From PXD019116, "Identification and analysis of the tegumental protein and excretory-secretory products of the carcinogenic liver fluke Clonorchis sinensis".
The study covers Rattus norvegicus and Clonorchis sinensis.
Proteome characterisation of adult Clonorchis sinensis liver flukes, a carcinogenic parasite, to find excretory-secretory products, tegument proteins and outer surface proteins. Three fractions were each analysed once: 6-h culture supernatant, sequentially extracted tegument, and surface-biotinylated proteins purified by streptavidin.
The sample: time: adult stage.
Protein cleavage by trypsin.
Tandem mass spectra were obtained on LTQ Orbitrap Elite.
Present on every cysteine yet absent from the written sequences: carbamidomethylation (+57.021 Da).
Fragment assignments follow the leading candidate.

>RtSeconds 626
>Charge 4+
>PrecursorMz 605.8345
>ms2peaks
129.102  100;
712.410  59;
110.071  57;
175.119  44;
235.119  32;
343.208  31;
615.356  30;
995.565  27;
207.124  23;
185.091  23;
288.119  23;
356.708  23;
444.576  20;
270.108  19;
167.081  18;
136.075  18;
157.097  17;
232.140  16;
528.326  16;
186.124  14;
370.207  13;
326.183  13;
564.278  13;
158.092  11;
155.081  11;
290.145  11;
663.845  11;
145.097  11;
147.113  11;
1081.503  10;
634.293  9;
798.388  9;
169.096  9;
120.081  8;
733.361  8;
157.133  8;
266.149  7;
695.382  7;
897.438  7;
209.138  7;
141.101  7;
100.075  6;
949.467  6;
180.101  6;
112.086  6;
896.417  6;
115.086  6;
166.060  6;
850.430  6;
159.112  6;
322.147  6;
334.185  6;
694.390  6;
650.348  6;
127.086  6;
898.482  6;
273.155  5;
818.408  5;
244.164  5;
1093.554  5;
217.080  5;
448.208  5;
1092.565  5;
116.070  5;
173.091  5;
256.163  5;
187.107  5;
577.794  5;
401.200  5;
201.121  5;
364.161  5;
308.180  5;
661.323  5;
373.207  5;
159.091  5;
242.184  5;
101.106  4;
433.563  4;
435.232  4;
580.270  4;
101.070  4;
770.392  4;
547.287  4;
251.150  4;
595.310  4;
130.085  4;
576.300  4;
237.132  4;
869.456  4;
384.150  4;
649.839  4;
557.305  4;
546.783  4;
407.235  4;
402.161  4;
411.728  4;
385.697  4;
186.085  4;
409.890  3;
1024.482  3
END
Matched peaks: 175.119 [y1] | 343.208 [y3] | 528.326 [y5] | 615.356 [y6] | 308.180 [y6^2] | 712.410 [y7] | 356.708 [y7^2] | 995.565 [y10] | 173.091 [b2] | 288.119 [b3] | 401.200 [b4] | 850.430 [b8] | 1092.565 [b10] | 546.783 [b10^2] | 595.310 [b11^2] | 663.845 [b12^2] | 158.092 [y1-17] | 326.183 [y3-17] | 694.390 [y7-18] | 155.081 [b2-18] | 270.108 [b3-18] | 695.382 [b7-18] | 145.097 [a2] | 373.207 [a4] | 273.155 [internal SGK] | 334.185 [internal PHV] | 364.161 [internal EPH] | 370.207 [internal PSGK] | 435.232 [internal PSHI] | 564.278 [internal PSHIE] | 101.106 [immonium K] | 110.071 [immonium H] | 112.086 [immonium R-17] | 547.287 [b10^2 isotope]
Suggested sequence: ATDLKPSHIEPHVPSVPSGKPAR
Confidence in the match: 0.99
Mods: none; Error: +4.8 ppm; Cleavages seen: 13 of 22; Precursor neutral mass: 2419.309 Da; Cleavage: one end was not made by the enzyme